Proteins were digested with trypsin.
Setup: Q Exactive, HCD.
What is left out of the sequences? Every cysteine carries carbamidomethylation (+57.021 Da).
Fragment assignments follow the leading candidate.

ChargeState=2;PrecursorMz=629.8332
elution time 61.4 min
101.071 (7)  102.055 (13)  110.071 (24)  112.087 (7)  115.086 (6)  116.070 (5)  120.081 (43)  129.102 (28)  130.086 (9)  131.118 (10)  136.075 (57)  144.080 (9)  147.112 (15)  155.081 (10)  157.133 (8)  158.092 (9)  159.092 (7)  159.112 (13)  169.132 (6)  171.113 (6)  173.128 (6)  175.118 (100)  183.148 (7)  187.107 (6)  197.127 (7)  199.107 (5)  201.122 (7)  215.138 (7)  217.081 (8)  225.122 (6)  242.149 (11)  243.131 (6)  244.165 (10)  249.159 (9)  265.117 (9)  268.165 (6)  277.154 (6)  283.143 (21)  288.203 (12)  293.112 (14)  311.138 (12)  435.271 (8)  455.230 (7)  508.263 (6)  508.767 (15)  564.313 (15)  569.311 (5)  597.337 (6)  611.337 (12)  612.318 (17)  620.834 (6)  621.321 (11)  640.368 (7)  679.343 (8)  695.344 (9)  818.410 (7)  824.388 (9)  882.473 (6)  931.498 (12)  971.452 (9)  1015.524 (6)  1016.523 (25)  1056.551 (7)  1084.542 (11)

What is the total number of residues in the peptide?
The peptide is 9 residues long.

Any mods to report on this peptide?
None to report.

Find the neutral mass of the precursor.
It comes to 1257.652 Da, via (m/z − 1.00728) × 2.

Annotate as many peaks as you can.
imm(E)	102.055
imm(R-NH3)	112.087
imm(F)	120.081
imm(Y)	136.075
y1-NH3	158.092
y1	175.118
a2	283.143
y2	288.203
b2	311.138
y3	435.271
y4	564.313
parent-H2O 2+	620.834
parent-NH3 2+	621.321
y5	679.343
b5	695.344
y6-NH3	818.410
b6	824.388
y7-NH3	931.498
b7	971.452
a8	1056.551
b8	1084.542

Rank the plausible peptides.
YFIRDEFLR
Certainty: 0.99
Alternatives: nothing close

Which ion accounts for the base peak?
The peak at m/z 175.118 is assigned to y1, which represents the last residue (R), charge 1+.

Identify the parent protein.
Guanine nucleotide-binding protein G(s) subunit alpha isoforms short (GNAS, P63092), residues 339 to 347.